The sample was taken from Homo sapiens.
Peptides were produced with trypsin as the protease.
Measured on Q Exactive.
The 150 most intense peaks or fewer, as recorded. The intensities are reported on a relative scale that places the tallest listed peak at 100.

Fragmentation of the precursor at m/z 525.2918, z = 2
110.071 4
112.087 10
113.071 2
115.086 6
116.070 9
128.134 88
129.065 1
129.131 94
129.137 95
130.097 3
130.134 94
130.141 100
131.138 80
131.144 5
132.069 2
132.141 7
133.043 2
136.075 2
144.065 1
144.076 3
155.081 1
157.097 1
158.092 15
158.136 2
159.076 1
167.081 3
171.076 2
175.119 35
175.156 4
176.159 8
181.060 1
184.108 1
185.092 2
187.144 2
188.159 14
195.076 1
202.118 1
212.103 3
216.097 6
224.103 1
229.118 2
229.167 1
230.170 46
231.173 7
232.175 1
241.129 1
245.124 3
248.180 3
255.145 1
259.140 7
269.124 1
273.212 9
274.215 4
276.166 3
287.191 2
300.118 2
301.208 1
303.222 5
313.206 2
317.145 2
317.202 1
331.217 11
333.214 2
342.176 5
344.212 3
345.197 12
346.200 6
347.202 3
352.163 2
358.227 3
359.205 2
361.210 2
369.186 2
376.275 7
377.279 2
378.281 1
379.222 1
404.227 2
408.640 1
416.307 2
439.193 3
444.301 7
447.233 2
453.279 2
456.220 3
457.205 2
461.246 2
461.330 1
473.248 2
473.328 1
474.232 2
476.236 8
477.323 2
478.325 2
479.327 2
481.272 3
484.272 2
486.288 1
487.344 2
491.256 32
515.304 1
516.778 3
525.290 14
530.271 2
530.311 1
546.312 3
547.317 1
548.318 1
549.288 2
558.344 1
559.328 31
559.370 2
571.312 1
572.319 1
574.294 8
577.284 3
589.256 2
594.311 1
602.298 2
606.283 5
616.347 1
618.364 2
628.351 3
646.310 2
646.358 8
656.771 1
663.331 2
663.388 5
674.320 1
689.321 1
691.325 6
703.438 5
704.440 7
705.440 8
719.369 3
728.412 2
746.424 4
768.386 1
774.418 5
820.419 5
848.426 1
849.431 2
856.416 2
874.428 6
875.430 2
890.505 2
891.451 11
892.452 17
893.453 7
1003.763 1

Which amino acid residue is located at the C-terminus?
R, arginine.

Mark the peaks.
175.119 → y1 +R
276.166 → y2 +T
404.227 → y3 +Q
491.256 → y4 +S
606.283 → y5 +D
719.369 → y6 +L
331.217 → b1 +(+229.16)-T
444.301 → b2 +L
559.328 → b3 +D
646.358 → b4 +S
774.418 → b5 +Q
158.092 → y1-NH3
259.140 → y2-NH3
473.248 → y4-H2O
474.232 → y4-NH3
589.256 → y5-NH3
628.351 → b4-H2O
303.222 → a1
416.307 → a2
618.364 → a4
746.424 → a5
516.778 → precursor-NH3^2
525.290 → precursor^2
317.145 → internal SQT
112.087 → imm R-NH3
230.170 → tag ion
128.134 → tag reporter
129.131 → tag reporter
129.137 → tag reporter
130.134 → tag reporter
130.141 → tag reporter
131.138 → tag reporter
131.144 → tag reporter
132.141 → tag reporter iso1
231.173 → tag ion iso1
232.175 → tag ion iso2

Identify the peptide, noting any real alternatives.
(+229.16)-TLDSQTR - secure, 99%

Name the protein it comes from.
Large proline-rich protein BAG6 (BAG6, P46379), residues 23 to 29.

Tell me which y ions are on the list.
y1, y2, y3, y4, y5 and y6.

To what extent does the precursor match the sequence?
Against the calculated m/z of 525.2931, the error is -2.4 ppm.